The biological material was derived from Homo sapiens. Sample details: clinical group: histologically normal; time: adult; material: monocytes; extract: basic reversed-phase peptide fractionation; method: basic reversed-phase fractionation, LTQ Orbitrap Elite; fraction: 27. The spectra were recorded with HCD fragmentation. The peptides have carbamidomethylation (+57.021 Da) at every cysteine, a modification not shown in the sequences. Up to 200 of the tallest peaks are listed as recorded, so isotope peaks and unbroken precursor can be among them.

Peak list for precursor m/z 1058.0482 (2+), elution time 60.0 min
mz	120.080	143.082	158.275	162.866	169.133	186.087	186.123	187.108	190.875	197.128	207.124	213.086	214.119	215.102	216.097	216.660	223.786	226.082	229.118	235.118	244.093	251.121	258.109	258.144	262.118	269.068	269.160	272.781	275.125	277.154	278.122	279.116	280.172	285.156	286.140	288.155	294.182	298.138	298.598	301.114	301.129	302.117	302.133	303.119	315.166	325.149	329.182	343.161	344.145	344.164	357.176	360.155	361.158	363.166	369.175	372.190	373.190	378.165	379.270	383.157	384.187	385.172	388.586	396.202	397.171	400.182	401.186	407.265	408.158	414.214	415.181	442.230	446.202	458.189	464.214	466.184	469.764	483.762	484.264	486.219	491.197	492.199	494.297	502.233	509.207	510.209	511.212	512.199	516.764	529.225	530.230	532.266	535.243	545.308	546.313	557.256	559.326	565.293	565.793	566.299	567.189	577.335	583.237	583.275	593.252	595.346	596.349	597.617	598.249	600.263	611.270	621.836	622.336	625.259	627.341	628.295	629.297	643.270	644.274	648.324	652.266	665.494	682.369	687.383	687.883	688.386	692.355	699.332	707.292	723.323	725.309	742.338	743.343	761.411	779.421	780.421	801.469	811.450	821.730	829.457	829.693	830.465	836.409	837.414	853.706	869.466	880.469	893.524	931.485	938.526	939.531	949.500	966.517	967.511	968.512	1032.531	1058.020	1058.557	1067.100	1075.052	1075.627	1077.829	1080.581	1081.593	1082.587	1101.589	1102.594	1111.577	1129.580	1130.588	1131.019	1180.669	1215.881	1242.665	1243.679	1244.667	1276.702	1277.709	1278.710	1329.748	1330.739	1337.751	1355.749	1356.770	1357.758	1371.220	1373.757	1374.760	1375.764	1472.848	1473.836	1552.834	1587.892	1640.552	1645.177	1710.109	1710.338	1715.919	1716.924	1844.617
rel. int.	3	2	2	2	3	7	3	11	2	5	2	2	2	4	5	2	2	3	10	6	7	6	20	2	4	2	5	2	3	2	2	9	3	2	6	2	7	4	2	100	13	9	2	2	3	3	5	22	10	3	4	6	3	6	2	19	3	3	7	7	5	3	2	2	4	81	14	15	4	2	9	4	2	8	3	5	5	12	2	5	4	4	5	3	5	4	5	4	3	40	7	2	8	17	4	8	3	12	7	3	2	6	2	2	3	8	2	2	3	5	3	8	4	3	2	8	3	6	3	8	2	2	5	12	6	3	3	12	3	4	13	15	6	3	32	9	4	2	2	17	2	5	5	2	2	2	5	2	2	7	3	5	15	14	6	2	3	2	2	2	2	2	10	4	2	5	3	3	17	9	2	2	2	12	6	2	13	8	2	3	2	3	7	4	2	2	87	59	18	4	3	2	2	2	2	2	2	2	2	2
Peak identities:
int. VP-CO 169.133
b2 186.087
int. NV-CO 186.123
int. DV-CO 187.108
int. VP 197.128
int. PH-CO 207.124
int. NV 214.119
int. DV 215.102
int. EN-CO 216.097
int. EN-H2O 226.082
int. VE 229.118
int. PH 235.118
int. EN 244.093
int. HH 275.125
int. YL 277.154
int. ADV 286.140
int. VPP 294.182
b3 301.114
int. HY 301.129
b3 iso1 302.117
int. HY iso1 302.133
b3 iso2 303.119
int. VEN-H2O 325.149
int. VEN 343.161
int. DVE 344.145
int. VEN iso1 344.164
a4 372.190
a4 iso1 373.190
b4 400.182
b4 iso1 401.186
int. PPVI 407.265
int. HYL 414.214
int. ADVE 415.181
int. VENV 442.230
int. DVEN 458.189
int. PPVIS 494.297
b5-H2O 511.212
b5 529.225
b5 iso1 530.230
int. PHHY 535.243
y4 545.308
y4 iso1 546.313
int. PPVIST 595.346
int. PPVIST iso1 596.349
b6-H2O 625.259
b6 643.270
b6 iso1 644.274
int. PHHYL 648.324
y5 682.369
y12 2+ 687.383
y12 2+ iso1 687.883
y12 2+ iso2 688.386
b7-NH3 725.309
b7 742.338
b7 iso1 743.343
y6 779.421
y6 iso1 780.421
y7 880.469
y9 1080.581
y9 iso1 1081.593
y11 1276.702
y11 iso1 1277.709
y11 iso2 1278.710
y12-H2O 1355.749
y12 1373.757
y12 iso1 1374.760
y12 iso2 1375.764
y15 1715.919
y15 iso1 1716.924
Interpretation: [Carbamyl]-AADVENVPPVISTPHHYLI
Est. probability: 99%
Theoretical neutral mass: 2114.0797 Da | Backbone bonds with an ion: 12 of 18 | Precursor neutral mass: 2114.082 Da | Residues the ladder does not order: A1-A2, P9-V10, I11-S12, H16-I19